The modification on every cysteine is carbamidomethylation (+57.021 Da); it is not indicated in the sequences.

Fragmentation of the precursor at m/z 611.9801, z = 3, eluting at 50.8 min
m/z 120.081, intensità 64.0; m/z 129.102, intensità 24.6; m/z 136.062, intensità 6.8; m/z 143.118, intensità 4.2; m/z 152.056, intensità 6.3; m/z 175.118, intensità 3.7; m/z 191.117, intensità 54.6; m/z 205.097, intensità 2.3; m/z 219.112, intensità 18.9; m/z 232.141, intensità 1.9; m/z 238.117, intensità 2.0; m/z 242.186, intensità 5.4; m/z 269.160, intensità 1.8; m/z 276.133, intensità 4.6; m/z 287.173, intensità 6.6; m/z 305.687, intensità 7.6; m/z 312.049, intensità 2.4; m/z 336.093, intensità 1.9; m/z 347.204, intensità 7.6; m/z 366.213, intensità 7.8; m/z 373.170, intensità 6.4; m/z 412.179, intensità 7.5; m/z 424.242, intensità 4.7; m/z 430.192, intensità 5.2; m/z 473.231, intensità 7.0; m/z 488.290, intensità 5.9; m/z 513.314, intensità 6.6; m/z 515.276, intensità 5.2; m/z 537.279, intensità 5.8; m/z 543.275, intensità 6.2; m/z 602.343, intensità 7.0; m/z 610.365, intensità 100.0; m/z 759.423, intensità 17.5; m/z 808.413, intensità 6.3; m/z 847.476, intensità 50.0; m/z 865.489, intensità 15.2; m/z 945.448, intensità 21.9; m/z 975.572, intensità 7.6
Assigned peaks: y1 +R (175.118), y2 +G (232.141), y5 +PIA (513.314), y6 +P (610.365), y6++ (305.687), y9 +PGT[Phospho] (945.448), y9++ (473.231), y10++ +K (537.279), y16++ (808.413), b2 +AF (219.112), b3 +G (276.133), y7-H3PO4++ (347.204), y9-H3PO4 (847.476), y9-H3PO4++ (424.242), y10-H3PO4 (975.572), y10-H3PO4++ (488.290), y12-H3PO4++ (602.343), y16-H3PO4++ (759.423), a2 (191.117), internal FG (205.097), internal IK (242.186), internal PGT[Phospho] (336.093), internal SGID (373.170), imm F (120.081)
Candidates, best first:
* AFGSGIDIKPGT[Phospho]PPIAGR, probability 99%
PTMs: phosphorylation on T12
Calculated monoisotopic mass: 1832.9186 Da
Precursor mass error: -0.1 ppm
Explained intensity: 80%
Bonds covered: 8 of 17
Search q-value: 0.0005
Source protein: Protein PRRC2C (PRRC2C, Q9Y520)
Residues whose order the peaks leave open: A1-F2, S4-I8, P10-T12, P14-A16

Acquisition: Taxonomy: Homo sapiens. The sample: material: cancer cell line. The sample was digested using trypsin. The measurements were made on Q Exactive Plus.